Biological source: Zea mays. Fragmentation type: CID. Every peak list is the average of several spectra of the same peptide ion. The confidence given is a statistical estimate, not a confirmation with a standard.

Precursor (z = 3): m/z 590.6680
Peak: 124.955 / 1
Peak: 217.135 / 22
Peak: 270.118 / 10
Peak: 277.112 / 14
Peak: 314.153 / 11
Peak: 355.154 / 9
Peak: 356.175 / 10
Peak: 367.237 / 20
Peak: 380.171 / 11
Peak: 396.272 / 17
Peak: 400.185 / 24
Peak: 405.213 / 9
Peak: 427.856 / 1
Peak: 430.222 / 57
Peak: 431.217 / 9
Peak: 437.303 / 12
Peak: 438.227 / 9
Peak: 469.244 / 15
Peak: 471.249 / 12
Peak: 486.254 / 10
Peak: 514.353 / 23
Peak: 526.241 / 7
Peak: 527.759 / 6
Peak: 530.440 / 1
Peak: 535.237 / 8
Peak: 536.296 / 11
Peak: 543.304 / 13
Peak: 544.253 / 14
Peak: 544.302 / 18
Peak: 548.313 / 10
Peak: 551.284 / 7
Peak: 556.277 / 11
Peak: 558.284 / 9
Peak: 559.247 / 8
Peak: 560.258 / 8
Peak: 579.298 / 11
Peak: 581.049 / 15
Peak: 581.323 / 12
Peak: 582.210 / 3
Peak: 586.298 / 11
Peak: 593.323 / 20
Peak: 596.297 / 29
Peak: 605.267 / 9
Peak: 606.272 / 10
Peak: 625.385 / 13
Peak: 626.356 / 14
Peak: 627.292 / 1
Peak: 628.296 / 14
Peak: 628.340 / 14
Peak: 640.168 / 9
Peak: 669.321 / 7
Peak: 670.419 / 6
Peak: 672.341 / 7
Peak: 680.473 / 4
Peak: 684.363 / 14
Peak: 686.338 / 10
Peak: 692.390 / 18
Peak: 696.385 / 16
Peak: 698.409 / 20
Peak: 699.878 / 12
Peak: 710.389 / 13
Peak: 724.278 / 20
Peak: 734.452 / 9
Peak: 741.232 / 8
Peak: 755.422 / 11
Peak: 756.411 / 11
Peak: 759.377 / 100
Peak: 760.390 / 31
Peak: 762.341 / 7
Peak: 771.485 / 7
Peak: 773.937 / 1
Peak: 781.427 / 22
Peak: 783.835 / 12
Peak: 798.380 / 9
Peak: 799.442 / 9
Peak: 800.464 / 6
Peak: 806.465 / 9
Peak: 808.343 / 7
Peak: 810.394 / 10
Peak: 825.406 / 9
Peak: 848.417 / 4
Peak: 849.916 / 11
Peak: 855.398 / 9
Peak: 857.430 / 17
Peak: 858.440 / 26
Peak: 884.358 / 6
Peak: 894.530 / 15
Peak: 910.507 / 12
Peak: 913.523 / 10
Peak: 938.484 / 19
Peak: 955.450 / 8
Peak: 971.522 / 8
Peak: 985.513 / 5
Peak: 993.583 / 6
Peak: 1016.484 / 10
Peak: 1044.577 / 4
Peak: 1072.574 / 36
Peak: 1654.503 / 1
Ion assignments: y4 at 430.222, y5 +I at 543.304, y6 +E at 672.341, y7 +S at 759.377, y8 +V at 858.440, y9 +L at 971.522, y10 +T at 1072.574, b5 at 486.254, b8 +IVT at 799.442, b6-H2O at 581.323, b8-H2O at 781.427, b10-H2O at 993.583, y7 isotope at 760.390
Sequences that fit: {"AIVDSIVTLVSEIPDAK": "99%"}
Modified residues: none | Monoisotopic mass: 1768.9822 Da | Bonds covered: 8 of 16 | Order not fixed by the main ion series: A1-S5, I6-V7, P14-K17